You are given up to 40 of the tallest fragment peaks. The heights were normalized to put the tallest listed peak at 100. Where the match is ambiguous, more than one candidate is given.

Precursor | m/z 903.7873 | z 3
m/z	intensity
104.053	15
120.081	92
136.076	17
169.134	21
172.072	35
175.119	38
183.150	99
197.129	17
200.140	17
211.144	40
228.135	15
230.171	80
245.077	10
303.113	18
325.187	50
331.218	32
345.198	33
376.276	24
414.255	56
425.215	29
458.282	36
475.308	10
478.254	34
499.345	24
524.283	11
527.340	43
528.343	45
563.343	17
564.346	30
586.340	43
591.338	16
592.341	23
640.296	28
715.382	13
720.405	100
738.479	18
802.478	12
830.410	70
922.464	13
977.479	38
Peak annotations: 175.119 is y1 +R, 425.215 is y3 +SY, 524.283 is y4 +V, 720.405 is y6 +PV, 922.464 is y8 +SD, 345.198 is b1 +(+229.16)-D, 458.282 is b2 +L, 586.340 is b3 +Q, 715.382 is b4 +E, 830.410 is b5 +D, 977.479 is b6 +F, 169.134 is int. PV-CO, 172.072 is int. NG, 183.150 is int. PI-CO, 197.129 is int. PV, 200.140 is int. IN-CO, 211.144 is int. PI, 228.135 is int. IN, 245.077 is int. ED, 303.113 is int. MNG, 325.187 is int. PIN, 104.053 is imm. M, 120.081 is imm. F, 136.076 is imm. Y, 230.171 is intact tag
Peptide matches:
1. (+229.16)-DLQEDFMNGAPINISDPVVSYR, 0.99
PTMs: a TMT 6/10/11-plex tag on the N-terminus
Molecular formula: C116[13C]4H186N29[15N]O39S
Precursor error: +3.0 ppm
Matched intensity: 70%
Observed mass: 2708.340 Da

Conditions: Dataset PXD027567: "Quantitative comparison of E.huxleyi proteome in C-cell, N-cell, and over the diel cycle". Sampled organism(s): Emiliania huxleyi. Proteolysis was carried out with trypsin. Spectra were recorded on Q Exactive HF using HCD fragmentation.